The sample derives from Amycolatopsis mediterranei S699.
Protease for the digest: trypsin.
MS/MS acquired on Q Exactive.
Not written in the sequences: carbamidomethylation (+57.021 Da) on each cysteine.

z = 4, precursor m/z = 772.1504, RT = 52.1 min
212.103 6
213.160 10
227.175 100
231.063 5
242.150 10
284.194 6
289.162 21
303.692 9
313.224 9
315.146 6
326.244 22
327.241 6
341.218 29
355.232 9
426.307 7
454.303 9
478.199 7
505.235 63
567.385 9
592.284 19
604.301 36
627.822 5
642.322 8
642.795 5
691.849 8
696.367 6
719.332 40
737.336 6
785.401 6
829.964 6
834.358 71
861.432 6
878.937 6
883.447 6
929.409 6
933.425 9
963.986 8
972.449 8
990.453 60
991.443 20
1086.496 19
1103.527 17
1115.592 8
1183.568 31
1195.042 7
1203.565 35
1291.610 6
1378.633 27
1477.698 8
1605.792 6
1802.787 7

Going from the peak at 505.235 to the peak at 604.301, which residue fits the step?
The step is 99.066; valine (V) has residue mass 99.068 and matches it.

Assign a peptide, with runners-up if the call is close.
LLVAGLIPHGADWHQVSSTLGVDDVSENR
Est. probability: 0.99

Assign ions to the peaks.
b2 = 227.175 | y7 = 834.358 | y4 = 505.235 | y9 = 990.453 | y6 = 719.332 | y5 = 604.301 | y22 2+ = 1203.565 | LVAG internal = 341.218 | y13 = 1378.633 | b3 = 326.244 | y2 = 289.162 | y20 2+ = 1086.496 | y10 = 1103.527 | AGL internal = 242.150 | LV internal = 213.160 | b5 = 454.303 | AGLI internal = 355.232 | b6 = 567.385 | y8 = 933.425 | y9-H2O = 972.449 | y14 = 1477.698 | y22-NH3 2+ = 1195.042 | a5 = 426.307 | LVA internal = 284.194 | y12 = 1291.610 | y15 = 1605.792 | DD internal = 231.063

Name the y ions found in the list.
y2, y4, y5, y6, y7, y8, y9, y10, y12, y13, y14, y15, y20 and y22.